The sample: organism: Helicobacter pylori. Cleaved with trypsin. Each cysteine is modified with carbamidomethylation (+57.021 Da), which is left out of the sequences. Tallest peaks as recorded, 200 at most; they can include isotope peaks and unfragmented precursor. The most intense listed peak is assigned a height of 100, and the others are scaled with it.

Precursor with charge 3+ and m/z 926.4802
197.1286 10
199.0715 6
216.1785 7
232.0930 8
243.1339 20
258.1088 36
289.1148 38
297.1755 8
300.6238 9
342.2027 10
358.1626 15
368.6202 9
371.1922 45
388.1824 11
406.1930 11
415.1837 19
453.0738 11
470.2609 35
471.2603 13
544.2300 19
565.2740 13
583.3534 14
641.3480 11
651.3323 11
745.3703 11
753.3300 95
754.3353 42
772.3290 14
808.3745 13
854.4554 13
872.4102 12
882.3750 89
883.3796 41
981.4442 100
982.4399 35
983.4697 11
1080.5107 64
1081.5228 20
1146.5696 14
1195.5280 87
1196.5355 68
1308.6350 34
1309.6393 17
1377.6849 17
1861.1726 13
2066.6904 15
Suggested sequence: GAEIVLDGVEYMVLELEDILGIVGSGS (probable)
Formula: C123H201N27O43S | Explained intensity: 21% | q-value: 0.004 | Observed mass: 2776.419 Da | Specificity: one end was not made by the enzyme | Residues whose order the peaks leave open: G1-E3, L6-V9, E10-Y11, M12-I22, V23-S27
Labelled peaks: y5 406.1930, b3 258.1088, b4 371.1922, b5 470.2609, b9 854.4554, b11 1146.5696, y3-H2O 232.0930, y4-H2O 289.1148, y5-H2O 388.1824, int(EIV) 342.2027, int(LED) 358.1626, b5 iso1 471.2603